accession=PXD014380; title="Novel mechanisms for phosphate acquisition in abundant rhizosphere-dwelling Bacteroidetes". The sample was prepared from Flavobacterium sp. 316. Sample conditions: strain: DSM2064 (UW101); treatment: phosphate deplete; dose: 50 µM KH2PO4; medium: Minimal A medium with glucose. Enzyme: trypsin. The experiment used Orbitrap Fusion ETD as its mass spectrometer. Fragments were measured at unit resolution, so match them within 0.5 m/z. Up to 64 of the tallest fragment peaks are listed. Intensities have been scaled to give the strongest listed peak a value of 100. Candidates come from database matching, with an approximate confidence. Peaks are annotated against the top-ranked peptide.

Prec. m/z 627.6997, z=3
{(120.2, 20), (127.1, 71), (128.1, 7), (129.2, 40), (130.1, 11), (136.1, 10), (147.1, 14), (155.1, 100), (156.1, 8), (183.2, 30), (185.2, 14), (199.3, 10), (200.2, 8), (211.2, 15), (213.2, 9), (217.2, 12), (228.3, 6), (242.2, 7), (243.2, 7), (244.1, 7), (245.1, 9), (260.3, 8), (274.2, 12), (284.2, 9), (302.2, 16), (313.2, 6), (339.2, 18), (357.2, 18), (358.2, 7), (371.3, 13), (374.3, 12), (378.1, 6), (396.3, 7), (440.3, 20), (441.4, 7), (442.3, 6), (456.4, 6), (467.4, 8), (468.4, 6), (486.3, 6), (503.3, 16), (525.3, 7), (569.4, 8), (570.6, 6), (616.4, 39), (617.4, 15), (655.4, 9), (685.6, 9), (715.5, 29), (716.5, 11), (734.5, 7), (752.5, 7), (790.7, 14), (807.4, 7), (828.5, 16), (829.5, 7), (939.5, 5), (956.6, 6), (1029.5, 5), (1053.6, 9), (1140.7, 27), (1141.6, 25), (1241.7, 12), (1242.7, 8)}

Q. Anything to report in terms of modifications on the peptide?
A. No modification to report.

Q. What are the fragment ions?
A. y1 147.1 | y2 260.3 | y3 374.3 | y4 503.3 | y5 616.4 | y6 715.5 | y7 828.5 | y8 956.6 | y10 1140.7 | y11 1241.7 | y12²⁺ 685.6 | y14²⁺ 790.7 | b2 155.1 | b3 302.2 | b10 1053.6 | y1-H2O 129.2 | y2-H2O 242.2 | y2-NH3 243.2 | y3-NH3 357.2 | y4-NH3 486.3 | y8-NH3 939.5 | b3-H2O 284.2 | a2 127.1 | a3 274.2 | b7²⁺ or a4 371.3 | imm. F 120.2 | y5 M+1 617.4 | y6 M+1 716.5 | y7 M+1 829.5 | y11 M+1 1242.7

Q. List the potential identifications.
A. {"GPFPIKTPSQLVLENIK": "99%"}

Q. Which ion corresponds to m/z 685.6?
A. For m/z 685.6, the assignment is y12²⁺: the last 12 residues (KTPSQLVLENIK), charge 2+.

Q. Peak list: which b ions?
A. b2, b3 and b10.

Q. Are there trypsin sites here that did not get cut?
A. Count: 1. Location: after K6.